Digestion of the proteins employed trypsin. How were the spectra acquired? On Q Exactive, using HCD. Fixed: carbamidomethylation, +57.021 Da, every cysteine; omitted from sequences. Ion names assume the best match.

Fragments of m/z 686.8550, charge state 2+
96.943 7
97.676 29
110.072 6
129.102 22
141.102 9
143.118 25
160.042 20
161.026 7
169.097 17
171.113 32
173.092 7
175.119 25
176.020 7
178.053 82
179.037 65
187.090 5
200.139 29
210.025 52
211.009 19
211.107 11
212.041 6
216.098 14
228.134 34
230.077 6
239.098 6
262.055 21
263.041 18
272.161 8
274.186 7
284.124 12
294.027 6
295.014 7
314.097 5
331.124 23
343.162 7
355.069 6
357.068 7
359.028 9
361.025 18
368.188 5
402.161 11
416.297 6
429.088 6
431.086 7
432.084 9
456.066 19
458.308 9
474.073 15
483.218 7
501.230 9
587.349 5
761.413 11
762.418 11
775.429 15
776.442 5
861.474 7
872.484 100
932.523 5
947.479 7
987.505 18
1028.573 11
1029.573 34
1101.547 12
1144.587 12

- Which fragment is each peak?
  175.119: y1, 274.186: y2, 458.308: y4, 587.349: y5, 775.429: y7, 872.484: y8, 987.505: y9, 1101.547: y10, 171.113: b2, 272.161: b3, 501.230: b5, 368.188: b4-H2O, 483.218: b5-H2O, 143.118: a2, 331.124: internal TND, 402.161: internal ATND

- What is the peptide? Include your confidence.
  {"VATNDPSTEALVR": "99%"}